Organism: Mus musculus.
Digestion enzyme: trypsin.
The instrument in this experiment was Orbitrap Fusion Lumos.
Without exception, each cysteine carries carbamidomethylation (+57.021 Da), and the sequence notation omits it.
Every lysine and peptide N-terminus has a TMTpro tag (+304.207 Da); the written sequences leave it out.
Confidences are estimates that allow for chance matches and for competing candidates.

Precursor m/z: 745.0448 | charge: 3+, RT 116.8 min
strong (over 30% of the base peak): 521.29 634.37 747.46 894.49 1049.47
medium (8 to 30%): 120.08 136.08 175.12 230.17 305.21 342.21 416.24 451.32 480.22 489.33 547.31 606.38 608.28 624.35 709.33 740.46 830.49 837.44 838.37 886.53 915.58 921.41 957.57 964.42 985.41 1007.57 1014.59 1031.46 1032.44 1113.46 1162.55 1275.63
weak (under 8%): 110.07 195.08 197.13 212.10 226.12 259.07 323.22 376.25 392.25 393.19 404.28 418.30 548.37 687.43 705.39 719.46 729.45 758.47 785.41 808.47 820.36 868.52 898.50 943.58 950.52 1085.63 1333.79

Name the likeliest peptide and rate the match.
1) SELLM[Oxidation]IIQM[Oxidation]ETQSSMR (confident, 99%)

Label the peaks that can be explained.
y1 = 175.12, intact tag = 305.21, b1 = 392.25, y3 = 393.19, y4 = 480.22, b2 = 521.29, a3 = 606.38, y5 = 608.28, b3 = 634.37, y6 = 709.33, a4 = 719.46, b4-H2O = 729.45, b4 = 747.46, y7-H2O = 820.36, b5-CH4SO = 830.49, y7 = 838.37, b5 = 894.49, y8-CH4SO = 921.41, b6-CH4SO = 943.58, y8 = 985.41, b6 = 1007.57, y9-CH4SO = 1049.47, y9 = 1113.46, y10-CH4SO = 1162.55, y11-CH4SO = 1275.63

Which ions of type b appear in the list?
b1, b2, b3, b4, b5 and b6.

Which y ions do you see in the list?
y1, y3, y4, y5, y6, y7, y8 and y9.